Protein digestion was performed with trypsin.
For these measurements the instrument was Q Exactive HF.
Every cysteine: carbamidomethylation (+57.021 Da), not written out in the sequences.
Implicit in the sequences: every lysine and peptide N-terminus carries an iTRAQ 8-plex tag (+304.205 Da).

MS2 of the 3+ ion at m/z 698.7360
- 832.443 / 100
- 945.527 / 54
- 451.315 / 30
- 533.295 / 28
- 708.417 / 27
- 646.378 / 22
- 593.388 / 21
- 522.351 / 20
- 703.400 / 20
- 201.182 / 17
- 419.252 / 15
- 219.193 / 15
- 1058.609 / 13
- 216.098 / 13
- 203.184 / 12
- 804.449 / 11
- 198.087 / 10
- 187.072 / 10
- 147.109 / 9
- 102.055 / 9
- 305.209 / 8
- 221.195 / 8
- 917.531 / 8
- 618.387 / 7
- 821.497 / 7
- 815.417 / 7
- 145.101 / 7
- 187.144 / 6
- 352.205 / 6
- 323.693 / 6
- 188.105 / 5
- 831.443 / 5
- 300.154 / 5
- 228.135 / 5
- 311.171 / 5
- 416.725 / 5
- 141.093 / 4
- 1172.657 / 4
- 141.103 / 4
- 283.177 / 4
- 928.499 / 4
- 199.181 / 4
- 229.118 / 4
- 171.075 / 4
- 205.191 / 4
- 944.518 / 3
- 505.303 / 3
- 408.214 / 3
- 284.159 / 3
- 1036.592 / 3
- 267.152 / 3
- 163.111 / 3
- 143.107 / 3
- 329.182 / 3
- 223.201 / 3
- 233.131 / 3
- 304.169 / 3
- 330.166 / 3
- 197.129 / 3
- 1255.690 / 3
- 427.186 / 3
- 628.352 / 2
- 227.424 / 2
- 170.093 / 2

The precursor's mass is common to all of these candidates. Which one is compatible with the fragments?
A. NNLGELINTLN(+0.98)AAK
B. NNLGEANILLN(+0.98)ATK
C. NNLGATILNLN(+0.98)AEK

The answer is A. Matches among the b and y ions: 14 for A, 6 for B and 5 for C.

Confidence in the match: very strong, 99%
Assigned peaks: 451.315 = y1, 522.351 = y2, 593.388 = y3, 708.417 = y4, 821.497 = y5, 1036.592 = y7, 419.252 = b1, 533.295 = b2, 646.378 = b3, 703.400 = b4, 832.443 = b5, 945.527 = b6, 1058.609 = b7, 1172.657 = b8, 815.417 = b5-17, 928.499 = b6-17, 1255.690 = b9-18, 505.303 = a2, 618.387 = a3, 804.449 = a5, 917.531 = a6, 187.072 = GE internal, 198.087 = NT-18 internal, 216.098 = NT internal, 228.135 = NL internal, 229.118 = LN(+0.98) internal, 300.154 = LGE internal, 311.171 = INT-18 internal, 329.182 = INT internal, 330.166 = TLN(+0.98) internal, 102.055 = immonium E, 305.209 = cleaved tag